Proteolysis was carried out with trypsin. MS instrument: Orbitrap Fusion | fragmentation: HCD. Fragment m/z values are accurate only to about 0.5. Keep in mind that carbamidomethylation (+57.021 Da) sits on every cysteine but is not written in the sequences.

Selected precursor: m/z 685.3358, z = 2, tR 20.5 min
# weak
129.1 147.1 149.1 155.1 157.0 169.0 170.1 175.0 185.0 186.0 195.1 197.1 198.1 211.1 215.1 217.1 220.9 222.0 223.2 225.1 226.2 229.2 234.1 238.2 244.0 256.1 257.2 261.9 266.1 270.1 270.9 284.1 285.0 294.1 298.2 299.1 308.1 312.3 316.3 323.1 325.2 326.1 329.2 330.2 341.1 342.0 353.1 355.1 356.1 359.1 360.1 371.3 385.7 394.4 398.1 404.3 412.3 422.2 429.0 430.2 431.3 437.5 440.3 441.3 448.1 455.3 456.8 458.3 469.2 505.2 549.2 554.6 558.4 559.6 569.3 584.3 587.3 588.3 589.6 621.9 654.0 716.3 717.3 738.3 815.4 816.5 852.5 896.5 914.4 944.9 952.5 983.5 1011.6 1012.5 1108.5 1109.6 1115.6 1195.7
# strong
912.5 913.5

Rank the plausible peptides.
SSSPVPVEEEPGR (prob. 99%)

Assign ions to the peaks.
a2 147.1
y2-NH3 215.1
b3-H2O 244.0
y3-NH3 312.3
y3 329.2
b4-H2O 341.1
b4 359.1
b4 M+1 360.1
a5 430.2
y8^2+ 456.8
y5 587.3
y5 M+1 588.3
y6 716.3
y6 M+1 717.3
y7 815.4
y7 M+1 816.5
y8 912.5
y8 M+1 913.5
y9 1011.6
y9 M+1 1012.5
y10 1108.5

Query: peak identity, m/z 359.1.
The peak at m/z 359.1 is assigned to b4, which represents the first 4 residues (SSSP), charge 1+.

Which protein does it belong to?
Phosphatase and actin regulator 4 (MED18, A0A4X1TMH9), residues 152 to 164; the same sequence is also encoded elsewhere (other genes: 6).

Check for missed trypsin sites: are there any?
No site was missed.

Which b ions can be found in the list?
b4.